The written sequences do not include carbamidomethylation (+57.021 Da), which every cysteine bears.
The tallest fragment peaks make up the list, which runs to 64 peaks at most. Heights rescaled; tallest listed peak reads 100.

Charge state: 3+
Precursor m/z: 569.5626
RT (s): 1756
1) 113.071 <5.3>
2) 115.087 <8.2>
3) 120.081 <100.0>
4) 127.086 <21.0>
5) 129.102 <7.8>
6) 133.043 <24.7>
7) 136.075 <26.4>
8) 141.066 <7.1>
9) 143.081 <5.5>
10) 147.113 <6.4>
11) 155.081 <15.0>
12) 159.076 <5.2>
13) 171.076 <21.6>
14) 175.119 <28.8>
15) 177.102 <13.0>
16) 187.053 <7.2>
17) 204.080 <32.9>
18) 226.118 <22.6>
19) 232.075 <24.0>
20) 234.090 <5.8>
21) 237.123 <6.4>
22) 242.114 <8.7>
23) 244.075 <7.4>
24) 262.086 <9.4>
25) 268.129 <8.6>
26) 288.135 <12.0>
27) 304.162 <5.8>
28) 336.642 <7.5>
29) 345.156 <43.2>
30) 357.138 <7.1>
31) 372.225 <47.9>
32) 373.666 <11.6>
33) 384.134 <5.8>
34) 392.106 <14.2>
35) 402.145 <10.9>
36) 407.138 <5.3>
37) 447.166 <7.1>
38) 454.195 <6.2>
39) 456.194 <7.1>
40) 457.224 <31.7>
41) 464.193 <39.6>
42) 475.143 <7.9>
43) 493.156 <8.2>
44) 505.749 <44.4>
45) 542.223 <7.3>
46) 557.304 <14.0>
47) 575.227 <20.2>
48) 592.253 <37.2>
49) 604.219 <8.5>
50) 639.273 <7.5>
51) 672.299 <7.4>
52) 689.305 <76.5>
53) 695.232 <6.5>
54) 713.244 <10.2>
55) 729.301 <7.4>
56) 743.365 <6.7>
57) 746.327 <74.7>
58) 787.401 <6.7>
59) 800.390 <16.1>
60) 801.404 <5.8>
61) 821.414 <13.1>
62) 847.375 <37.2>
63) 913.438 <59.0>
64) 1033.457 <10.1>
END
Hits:
* CACTYGFTGPQCER | 99%
Modified residues: only the fixed ones | Elemental formula: C69H103N21O24S3 | Mass error: +0.7 ppm | Intensity explained: 64% | Bonds covered: 11 of 13 | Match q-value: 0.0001 | Species: Mus musculus | Measured neutral mass: 1705.666 Da | Order not shown by the fragments: C1-A2, Y5-G6
Ion assignments:
- 120.081: Imm-F
- 127.086: internal-GP-CO
- 133.043: a1
- 136.075: Imm-Y
- 141.066: internal-TG-H2O
- 155.081: internal-GP
- 159.076: internal-TG
- 175.119: y1
- 204.080: a2
- 226.118: internal-PQ
- 232.075: b2
- 234.090: internal-CT-CO
- 244.075: internal-CT-H2O
- 262.086: internal-CT
- 304.162: y2
- 336.642: y5-NH3^2+
- 345.156: y5^2+
- 373.666: y6^2+
- 392.106: b3
- 447.166: y3-NH3
- 464.193: y3
- 475.143: b4-H2O
- 493.156: b4
- 575.227: y4-NH3
- 592.253: y4
- 689.305: y5
- 695.232: b6-H2O
- 713.244: b6
- 729.301: y6-NH3
- 746.327: y6
- 847.375: y7
- 1033.457: y9-H2O

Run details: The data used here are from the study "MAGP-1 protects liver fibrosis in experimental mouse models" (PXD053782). Sample species: Mus musculus. Sample details: material: liver extracellular matrix scaffold; genotype: wild type (Mfap2+/+ littermate); treatment: carbon tetrachloride (CCl4) injection; time: 8 weeks of CCl4; extract: decellularized insoluble matrix, in-solution digest. Proteins were cut into peptides with trypsin. Fragmentation was carried out by HCD, with LTQ Orbitrap Elite as the instrument.